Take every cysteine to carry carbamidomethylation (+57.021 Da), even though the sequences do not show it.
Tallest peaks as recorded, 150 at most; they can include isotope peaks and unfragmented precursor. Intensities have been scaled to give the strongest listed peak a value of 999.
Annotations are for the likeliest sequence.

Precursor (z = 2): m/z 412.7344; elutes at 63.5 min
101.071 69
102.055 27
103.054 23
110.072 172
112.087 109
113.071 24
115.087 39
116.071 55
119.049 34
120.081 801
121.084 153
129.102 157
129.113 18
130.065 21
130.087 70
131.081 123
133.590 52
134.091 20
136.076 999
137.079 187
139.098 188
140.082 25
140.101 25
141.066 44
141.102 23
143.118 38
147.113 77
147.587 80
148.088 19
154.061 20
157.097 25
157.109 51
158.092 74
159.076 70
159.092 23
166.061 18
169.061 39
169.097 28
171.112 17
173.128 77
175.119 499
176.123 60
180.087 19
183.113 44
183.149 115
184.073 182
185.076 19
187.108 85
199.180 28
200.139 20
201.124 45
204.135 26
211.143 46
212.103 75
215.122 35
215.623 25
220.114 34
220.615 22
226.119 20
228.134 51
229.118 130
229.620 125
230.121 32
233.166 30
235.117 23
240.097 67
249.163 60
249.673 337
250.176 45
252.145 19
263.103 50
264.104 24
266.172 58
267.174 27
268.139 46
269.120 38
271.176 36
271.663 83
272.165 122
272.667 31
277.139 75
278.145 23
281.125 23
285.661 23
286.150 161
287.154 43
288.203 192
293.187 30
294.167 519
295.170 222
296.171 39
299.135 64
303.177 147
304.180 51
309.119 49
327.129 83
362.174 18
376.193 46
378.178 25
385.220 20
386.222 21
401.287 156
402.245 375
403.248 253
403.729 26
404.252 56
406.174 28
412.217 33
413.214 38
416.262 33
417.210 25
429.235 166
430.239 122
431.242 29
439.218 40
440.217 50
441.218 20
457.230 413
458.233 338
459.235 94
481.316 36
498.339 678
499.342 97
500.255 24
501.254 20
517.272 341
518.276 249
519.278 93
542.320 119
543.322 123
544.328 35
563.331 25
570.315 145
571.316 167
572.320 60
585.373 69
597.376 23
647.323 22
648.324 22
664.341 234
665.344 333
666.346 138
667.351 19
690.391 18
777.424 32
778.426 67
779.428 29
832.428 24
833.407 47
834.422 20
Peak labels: 175.119 y1, 288.203 y2, 401.287 y3, 498.339 y4, 249.673 y4²⁺, 585.373 y5, 293.187 y5²⁺, 169.061 b2, 240.097 b3, 327.129 b4, 157.109 y1-H2O, 158.092 y1-NH3, 271.176 y2-NH3, 481.316 y4-NH3, 309.119 b4-H2O, 406.174 b5-H2O, 141.066 a2, 212.103 a3, 299.135 a4, 403.729 prec-H2O²⁺, 101.071 imm. Q, 112.087 imm. R-NH3, 129.113 imm. R, 176.123 y1 M+1, 250.176 y4²⁺ M+1, 499.342 y4 M+1
Sequence: [-17.0265]-QGASPILR - 99%
Modifications: cyclisation to pyroglutamate on the N-terminus; Molecular formula: C36H61N11O11; Precursor mass error: -1.2 ppm; Matched intensity: 21%; Cleavages seen: 6 of 7; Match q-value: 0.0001; Source protein: Calcium-activated chloride channel regulator 1 (Clca1, Q9D7Z6); Residues: 617-624; Species: Mus musculus; Measured neutral mass: 823.454 Da
Another precursor seems to contribute: RHYLFDVQR (3+), giving 294.167 b2, 303.177 y2, 402.245 y3, 457.230 b3, 517.272 y4, 570.315 b4, 664.341 y5, 777.424 y6

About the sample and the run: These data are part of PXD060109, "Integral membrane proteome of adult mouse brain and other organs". This sample is of Mus musculus origin. Experimental condition: genotype: wild type; material: intestine; extract: integral membrane fraction (carbonate-extracted); time: adult. The sample was digested using trypsin.